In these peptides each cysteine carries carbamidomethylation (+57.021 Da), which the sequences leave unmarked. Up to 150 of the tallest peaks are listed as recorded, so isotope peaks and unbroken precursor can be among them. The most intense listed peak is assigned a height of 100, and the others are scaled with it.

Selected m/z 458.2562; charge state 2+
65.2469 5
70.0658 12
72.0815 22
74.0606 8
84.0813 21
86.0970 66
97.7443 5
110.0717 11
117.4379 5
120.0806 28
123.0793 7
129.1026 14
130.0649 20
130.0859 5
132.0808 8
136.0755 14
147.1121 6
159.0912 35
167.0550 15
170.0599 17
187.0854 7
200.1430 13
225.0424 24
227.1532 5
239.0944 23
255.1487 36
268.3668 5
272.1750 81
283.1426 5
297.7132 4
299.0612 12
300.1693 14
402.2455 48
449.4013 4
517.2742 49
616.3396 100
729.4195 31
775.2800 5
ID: WLVN[Deamidated]GGLR [high, 99%]
PTMs: deamidation on N4
Molecular formula: C42H66N12O11
Mass error: +0.5 ppm
Explained intensity: 56%
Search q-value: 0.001
Protein: TonB-dependent receptor (Fjoh_3901, A5FD15)
Protein's organism: Flavobacterium johnsoniae
What each peak is:
72.0815	V immonium
86.0970	L/I immonium
159.0912	W immonium
272.1750	a2
300.1693	b2
402.2455	y4
517.2742	y5
616.3396	y6
729.4195	y7

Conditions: The sample was prepared from Flavobacterium johnsoniae. Recorded for this sample: strain: CJ1827 (streptomycin-resistant derivative of ATCC 17061); material: cell lysate; medium: Casitone Yeast Extract (CYE); extract: anti-GFP co-immunoprecipitation after DSSO cross-linking. Cleaved with trypsin. The instrument in this experiment was Q Exactive Plus. Where isotope peaks gave a fragment's charge, it was converted to its singly charged m/z.